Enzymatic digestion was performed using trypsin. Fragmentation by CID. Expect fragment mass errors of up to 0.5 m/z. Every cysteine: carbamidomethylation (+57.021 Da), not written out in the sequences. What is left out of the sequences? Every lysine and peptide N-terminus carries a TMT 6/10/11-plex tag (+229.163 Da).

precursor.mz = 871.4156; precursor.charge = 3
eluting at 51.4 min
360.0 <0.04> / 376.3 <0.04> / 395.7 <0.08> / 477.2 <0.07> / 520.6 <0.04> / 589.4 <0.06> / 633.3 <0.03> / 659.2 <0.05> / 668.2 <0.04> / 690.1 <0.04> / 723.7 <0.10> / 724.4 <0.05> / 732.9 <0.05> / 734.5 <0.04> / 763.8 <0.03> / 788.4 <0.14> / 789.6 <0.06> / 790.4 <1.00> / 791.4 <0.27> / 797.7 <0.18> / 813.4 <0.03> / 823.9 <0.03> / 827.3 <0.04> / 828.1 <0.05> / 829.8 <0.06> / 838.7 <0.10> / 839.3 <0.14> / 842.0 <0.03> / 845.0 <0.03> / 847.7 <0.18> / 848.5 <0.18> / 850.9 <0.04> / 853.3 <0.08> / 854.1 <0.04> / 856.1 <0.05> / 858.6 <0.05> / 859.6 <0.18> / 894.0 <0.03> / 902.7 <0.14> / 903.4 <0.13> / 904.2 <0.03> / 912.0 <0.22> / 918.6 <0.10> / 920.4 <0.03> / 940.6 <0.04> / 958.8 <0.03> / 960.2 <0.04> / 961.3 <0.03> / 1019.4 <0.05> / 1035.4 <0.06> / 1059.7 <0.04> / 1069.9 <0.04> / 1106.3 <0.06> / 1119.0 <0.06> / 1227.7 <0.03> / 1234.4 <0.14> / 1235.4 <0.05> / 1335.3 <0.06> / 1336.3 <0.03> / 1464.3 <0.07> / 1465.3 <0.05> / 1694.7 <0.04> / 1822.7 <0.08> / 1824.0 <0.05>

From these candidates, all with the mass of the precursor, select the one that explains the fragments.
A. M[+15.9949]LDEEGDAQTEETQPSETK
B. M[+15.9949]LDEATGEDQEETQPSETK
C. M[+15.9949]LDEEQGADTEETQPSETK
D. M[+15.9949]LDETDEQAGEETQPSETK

(A)
b and y ions matched: 18 for A, 14 for B, 14 for C and 13 for D.

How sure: almost certain
Interpreted peaks: 376.3 y_1, 395.7 y_5^2, 477.2 y_2, 659.2 b_10-18^2, 668.2 b_10^2, 723.7 b_11-18^2, 732.9 b_11^2, 734.5 b_4, 788.4 b_12-18^2, 790.4 y_5, 791.4 y_5 isotope, 797.7 b_12^2, 838.7 b_13-18^2 or y_13-17^2, 847.7 b_13^2, 902.7 b_14-18^2, 912.0 b_14^2, 918.6 y_6, 920.4 b_6, 960.2 b_15^2, 1019.4 y_7, 1035.4 b_7, 1106.3 b_8, 1234.4 b_9, 1235.4 b_9 isotope, 1694.7 b_13, 1822.7 b_14